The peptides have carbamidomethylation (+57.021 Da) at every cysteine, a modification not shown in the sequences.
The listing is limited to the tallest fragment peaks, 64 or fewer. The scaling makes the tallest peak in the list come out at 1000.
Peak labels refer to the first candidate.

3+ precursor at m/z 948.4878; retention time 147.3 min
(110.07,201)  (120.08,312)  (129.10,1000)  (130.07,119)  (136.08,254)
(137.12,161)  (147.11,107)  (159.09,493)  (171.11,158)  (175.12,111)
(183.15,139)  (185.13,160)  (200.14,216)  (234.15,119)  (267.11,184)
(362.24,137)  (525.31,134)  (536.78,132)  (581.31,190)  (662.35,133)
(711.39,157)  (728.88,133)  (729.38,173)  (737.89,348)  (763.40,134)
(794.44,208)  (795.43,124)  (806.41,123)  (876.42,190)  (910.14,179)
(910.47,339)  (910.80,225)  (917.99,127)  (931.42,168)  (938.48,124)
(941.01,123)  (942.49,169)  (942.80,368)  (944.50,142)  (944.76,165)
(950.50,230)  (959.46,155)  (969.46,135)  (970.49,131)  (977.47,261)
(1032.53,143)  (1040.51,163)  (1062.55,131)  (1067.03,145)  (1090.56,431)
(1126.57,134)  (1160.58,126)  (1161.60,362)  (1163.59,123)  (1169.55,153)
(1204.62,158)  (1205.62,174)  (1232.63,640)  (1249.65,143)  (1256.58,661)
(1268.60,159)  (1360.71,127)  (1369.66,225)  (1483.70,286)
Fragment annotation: 147.11 y(1) | 234.15 y(2) | 362.24 y(3) | 525.31 y(4) | 711.39 y(5) | 969.46 y(7) | 1040.51 y(8) | 1169.55 y(9) | 1256.58 y(10) | 1369.66 y(11) | 1483.70 y(12) | 806.41 y(13)^2 | 910.14 y(23)^3 | 876.42 b(7) | 977.47 b(8) | 1090.56 b(9) | 1161.60 b(10) | 1232.63 b(11) | 1360.71 b(12) | 737.89 b(13)^2 | 794.44 b(14)^2 | 1067.03 b(19)^2 | 129.10 y(1)-H2O | 959.46 b(8)-H2O | 536.78 b(9)-H2O^2 | 728.88 b(13)-H2O^2 | 942.49 precursor-H2O^3 | 942.80 precursor-NH3^3 | 185.13 internal-IA | 200.14 internal-AK | 136.08 imm Y | 159.09 imm W | 729.38 b(13)-H2O^2 13C | 910.47 y(23)^3 13C
First choice: DIRAQYETIAAKNISEAEEWYKSK (prob. 0.99)
PTMs: none | Calculated mass: 2842.4137 Da | Precursor error: +9.8 ppm | Share of listed intensity explained: 65% | Source protein: Desmin (DES, P17661) | Position in protein: 276-299 | Protein's organism: Homo sapiens | Observed mass: 2842.442 Da | Residues whose order the peaks leave open: I2-E7

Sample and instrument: Source organism: Homo sapiens. The sample: material: FFPE prostate tissue; extract: whole cell protein extract; method: super-SILAC spike-in, SAX fractionation, Q Exactive. Proteolytic enzyme: trypsin. Fragmented using HCD.